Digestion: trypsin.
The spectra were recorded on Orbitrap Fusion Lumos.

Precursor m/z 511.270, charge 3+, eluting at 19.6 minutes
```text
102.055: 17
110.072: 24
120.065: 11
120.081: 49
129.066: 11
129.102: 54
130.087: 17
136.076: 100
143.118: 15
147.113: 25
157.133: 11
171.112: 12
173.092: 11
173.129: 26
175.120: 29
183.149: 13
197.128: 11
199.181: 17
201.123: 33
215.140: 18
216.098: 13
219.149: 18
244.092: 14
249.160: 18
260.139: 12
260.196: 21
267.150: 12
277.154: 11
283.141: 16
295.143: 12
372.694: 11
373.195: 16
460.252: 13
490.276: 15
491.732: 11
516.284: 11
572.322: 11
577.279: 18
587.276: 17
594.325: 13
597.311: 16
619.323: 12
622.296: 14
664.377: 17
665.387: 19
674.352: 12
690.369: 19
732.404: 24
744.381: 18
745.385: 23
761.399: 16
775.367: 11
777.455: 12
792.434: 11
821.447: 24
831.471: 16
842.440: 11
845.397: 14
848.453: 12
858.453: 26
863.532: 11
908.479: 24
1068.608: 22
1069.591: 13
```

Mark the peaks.
147.113 (y1), 260.196 (y2), 577.279 (y5), 690.369 (y6), 761.399 (y7), 858.453 (y8), 1068.608 (y10), 674.352 (b6), 842.440 (b8), 129.102 (y1-H2O), 130.087 (y1-NH3), 744.381 (y7-NH3), 372.694 (y7-NH3²⁺), 136.076 (imm. Y)

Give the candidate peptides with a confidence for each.
YDGKPLPALSDDIK (99%)